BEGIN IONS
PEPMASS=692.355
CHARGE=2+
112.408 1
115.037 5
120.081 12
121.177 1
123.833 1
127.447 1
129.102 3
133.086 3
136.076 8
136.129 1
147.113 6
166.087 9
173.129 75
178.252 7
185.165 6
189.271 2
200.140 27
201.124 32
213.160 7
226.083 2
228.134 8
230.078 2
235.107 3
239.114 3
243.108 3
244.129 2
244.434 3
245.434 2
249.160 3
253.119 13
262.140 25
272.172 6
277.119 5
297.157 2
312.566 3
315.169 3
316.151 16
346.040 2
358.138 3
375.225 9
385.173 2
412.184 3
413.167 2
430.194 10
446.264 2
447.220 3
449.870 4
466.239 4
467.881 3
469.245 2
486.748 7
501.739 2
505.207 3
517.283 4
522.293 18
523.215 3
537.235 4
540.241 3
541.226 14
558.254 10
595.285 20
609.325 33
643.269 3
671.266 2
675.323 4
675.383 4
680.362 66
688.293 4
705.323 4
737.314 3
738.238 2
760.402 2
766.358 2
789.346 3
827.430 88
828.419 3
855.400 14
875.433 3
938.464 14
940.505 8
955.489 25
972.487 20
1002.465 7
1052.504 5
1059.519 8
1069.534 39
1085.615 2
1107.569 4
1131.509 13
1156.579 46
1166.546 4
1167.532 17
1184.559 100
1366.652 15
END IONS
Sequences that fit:
1) SLNNQFASFIDK: 0.90
Formula: C62H94N16O20; Calculated monoisotopic mass: 1382.6830 Da; Matched intensity: 50%; Bonds covered: 10 of 11; Stretches of unproven order: S1-L2
Peak annotations: 120.08 is F immonium, 129.10 is y1-H2O, 147.11 is y1, 173.13 is a2, 200.14 is int. LN-CO, 201.12 is b2, 228.13 is int. LN, 235.11 is int. SF, 243.11 is int. NQ, 244.13 is y2-H2O, 262.14 is y2, 297.16 is b3-H2O, 315.17 is b3, 375.23 is y3, 412.18 is b4-NH3, 469.25 is y8-H2O^2+, 522.29 is y4, 540.24 is b5-NH3, 609.33 is y5, 680.36 is y6, 827.43 is y7, 938.46 is y8-NH3, 955.49 is y8, 1052.50 is y9-NH3, 1069.53 is y9, 1166.55 is y10-NH3

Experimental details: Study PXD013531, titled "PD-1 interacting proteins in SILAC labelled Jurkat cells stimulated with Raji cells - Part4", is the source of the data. The biological material was derived from Homo sapiens. Recorded for this sample: strain: Jurkat T cells with heavy-labelled Raji B cells; material: PD-1-OST affinity-purified complexes from cell lysate; extract: Strep-Tactin affinity purification. Proteins were proteolysed with trypsin. Instrument: Orbitrap Fusion Lumos. Where isotope peaks gave a fragment's charge, it was converted to its singly charged m/z.